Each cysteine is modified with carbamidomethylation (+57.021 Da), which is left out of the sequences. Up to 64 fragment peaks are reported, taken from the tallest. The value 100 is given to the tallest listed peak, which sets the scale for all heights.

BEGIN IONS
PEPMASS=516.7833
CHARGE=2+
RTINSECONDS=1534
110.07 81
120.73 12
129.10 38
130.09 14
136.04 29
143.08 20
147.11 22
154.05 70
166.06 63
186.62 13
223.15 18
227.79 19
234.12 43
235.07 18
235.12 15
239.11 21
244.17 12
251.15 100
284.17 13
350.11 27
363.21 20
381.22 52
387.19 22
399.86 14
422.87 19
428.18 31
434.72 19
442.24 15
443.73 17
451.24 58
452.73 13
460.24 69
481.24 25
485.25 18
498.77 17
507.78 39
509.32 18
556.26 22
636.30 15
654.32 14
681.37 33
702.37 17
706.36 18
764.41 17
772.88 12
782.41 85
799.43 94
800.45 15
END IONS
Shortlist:
#1 IHTGDKPHK - likely, 80%
#2 IHSGEKPHK - unlikely, 5%
More than one peptide fits the precursor and some of the fragments.
Ion assignments (first sequence): b2+ 251.15 | y7+ 782.41 | imm(H) 110.07 | y8++ 460.24 | y8-H2O++ 451.24 | y3+ 381.22 | parent-H2O++ 507.78 | y1-H2O+ 129.10 | y6+ 681.37 | y1+ 147.11 | int. HT 239.11 | y3-H2O+ 363.21 | b8-H2O++ 434.72 | a2+ 223.15 | y4+ 509.32 | y7-H2O+ 764.41 | b8++ 443.73 | int. PH 235.12 | y1-NH3+ 130.09 | y2+ 284.17

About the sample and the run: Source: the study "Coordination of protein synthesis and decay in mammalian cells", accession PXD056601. Taxonomy: Mus musculus. Peptides were generated by digestion with trypsin. Fragmentation: HCD; instrument: Orbitrap Exploris 480.